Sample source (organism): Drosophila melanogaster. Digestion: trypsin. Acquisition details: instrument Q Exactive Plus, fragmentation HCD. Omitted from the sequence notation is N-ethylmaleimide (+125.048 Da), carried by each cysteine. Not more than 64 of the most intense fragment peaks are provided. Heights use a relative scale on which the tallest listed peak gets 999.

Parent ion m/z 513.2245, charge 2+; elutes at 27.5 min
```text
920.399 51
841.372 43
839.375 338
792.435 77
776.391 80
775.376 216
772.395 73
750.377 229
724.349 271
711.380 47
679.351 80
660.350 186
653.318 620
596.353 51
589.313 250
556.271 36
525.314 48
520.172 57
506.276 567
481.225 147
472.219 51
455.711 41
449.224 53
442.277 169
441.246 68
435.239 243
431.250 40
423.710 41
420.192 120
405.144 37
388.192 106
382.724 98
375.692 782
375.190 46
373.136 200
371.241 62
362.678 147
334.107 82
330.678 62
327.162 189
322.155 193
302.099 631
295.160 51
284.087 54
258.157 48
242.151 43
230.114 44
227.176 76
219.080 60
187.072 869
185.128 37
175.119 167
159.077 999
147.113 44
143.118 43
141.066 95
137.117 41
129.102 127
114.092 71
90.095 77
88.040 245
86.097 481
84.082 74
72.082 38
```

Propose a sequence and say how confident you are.
1) DADAM(ox)ALM(ox)R (secure, 99%)

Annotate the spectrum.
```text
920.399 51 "?"
841.372 43 "?"
839.375 338 "y7"
792.435 77 "?"
776.391 80 "?"
775.376 216 "y7-64"
772.395 73 "?"
750.377 229 "?"
724.349 271 "y6"
711.380 47 "?"
679.351 80 "?"
660.350 186 "y6-64"
653.318 620 "y5"
596.353 51 "?"
589.313 250 "y5-64"
556.271 36 "?"
525.314 48 "?"
520.172 57 "b5"
506.276 567 "y4"
481.225 147 "parent-64^2"
472.219 51 "?"
455.711 41 "y8^2"
449.224 53 "?"
442.277 169 "y4-64"
441.246 68 "?"
435.239 243 "y3"
431.250 40 "?"
423.710 41 "y8-64^2"
420.192 120 "y7^2"
405.144 37 "int. ADAM(ox)"
388.192 106 "y7-64^2"
382.724 98 "?"
375.692 782 "?"
375.190 46 "?"
373.136 200 "b4"
371.241 62 "y3-64"
362.678 147 "y6^2"
334.107 82 "int. DAM(ox)"
330.678 62 "y6-64^2"
327.162 189 "y5^2"
322.155 193 "y2"
302.099 631 "b3"
295.160 51 "y5-64^2"
284.087 54 "b3-18"
258.157 48 "y2-64"
242.151 43 "?"
230.114 44 "?"
227.176 76 "?"
219.080 60 "int. AM(ox)"
187.072 869 "b2"
185.128 37 "int. AL"
175.119 167 "y1"
159.077 999 "a2"
147.113 44 "?"
143.118 43 "?"
141.066 95 "?"
137.117 41 "?"
129.102 127 "?"
114.092 71 "?"
90.095 77 "?"
88.040 245 "a1"
86.097 481 "imm L/I"
84.082 74 "?"
72.082 38 "?"
```